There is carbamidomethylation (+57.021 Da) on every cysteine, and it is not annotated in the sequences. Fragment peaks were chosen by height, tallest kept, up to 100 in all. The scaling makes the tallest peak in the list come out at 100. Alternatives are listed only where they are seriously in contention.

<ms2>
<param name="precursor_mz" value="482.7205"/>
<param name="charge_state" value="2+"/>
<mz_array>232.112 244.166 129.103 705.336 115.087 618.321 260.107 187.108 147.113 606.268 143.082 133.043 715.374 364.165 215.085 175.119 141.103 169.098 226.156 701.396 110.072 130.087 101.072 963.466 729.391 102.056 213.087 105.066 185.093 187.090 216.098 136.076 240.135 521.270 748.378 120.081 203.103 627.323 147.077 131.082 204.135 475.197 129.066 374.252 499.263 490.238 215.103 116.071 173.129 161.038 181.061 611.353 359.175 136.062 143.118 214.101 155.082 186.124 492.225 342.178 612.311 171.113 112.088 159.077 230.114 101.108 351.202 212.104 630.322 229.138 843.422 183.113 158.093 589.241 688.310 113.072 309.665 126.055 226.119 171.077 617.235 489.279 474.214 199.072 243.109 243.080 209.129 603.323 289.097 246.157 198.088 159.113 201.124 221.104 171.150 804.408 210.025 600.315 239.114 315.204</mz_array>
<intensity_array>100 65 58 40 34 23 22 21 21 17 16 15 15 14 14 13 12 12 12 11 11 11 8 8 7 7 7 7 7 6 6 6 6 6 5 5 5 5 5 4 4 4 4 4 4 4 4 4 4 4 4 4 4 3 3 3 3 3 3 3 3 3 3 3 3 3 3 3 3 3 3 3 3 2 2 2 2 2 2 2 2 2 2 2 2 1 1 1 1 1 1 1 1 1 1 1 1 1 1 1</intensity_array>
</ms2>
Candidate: CVVNQCGK (confidence 99%)
Modified residues: only the fixed ones | Elemental formula: C37H65N13O13S2 | Backbone bonds with an ion: 7 of 7 | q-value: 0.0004 | Organism: Mus musculus | Measured neutral mass: 963.426 Da
Explained peaks:
- a2, 232.112
- y1-H2O, 129.103
- y6, 705.336
- b2, 260.107
- y2-NH3, 187.108
- y1, 147.113
- y5, 606.268
- a1, 133.043
- y3, 364.165
- y1-NH3, 130.087
- Imm-Q, 101.072
- y2, 204.135
- y4-NH3, 475.197
- b3, 359.175
- y2-H2O, 186.124
- y4, 492.225
- int. VNQ, 342.178
- Imm-K, 101.108
- y5-NH3, 589.241
- y6-NH3, 688.310
- y4-H2O, 474.214
- y7, 804.408

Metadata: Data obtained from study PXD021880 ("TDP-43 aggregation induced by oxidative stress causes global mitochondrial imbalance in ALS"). Species of origin: Mus musculus. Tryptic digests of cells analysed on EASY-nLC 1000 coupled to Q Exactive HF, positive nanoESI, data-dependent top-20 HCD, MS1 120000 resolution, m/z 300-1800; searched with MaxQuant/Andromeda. Digestion protease: trypsin. Mass spectrometer used: Q Exactive HF. Charge deconvolution was applied to those fragments whose charge was readable.